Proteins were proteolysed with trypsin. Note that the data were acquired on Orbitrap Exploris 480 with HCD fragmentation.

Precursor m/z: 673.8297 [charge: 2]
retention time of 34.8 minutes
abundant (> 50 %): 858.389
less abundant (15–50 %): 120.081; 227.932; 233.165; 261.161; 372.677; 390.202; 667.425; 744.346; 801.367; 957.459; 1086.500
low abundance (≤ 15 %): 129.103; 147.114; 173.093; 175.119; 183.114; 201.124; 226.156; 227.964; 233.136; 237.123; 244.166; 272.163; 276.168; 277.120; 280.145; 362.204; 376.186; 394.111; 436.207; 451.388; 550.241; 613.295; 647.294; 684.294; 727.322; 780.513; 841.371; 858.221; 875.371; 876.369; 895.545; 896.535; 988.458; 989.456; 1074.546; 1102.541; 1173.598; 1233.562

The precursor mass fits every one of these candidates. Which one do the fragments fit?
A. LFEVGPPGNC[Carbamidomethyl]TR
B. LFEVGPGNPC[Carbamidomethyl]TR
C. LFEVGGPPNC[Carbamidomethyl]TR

It's C: LFEVGGPPNC[Carbamidomethyl]TR.

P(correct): 0.99
Annotated peaks:
120.081: immonium F
175.119: y1
233.165: a2
261.161: b2
276.168: y2
277.120: int(FE)
362.204: a3
372.677: y6^2+
376.186: int(FEV)
390.202: b3
550.241: y4
647.294: y5
727.322: y6-NH3
744.346: y6
801.367: y7
858.389: y8
957.459: y9
1086.500: y10
1233.562: y11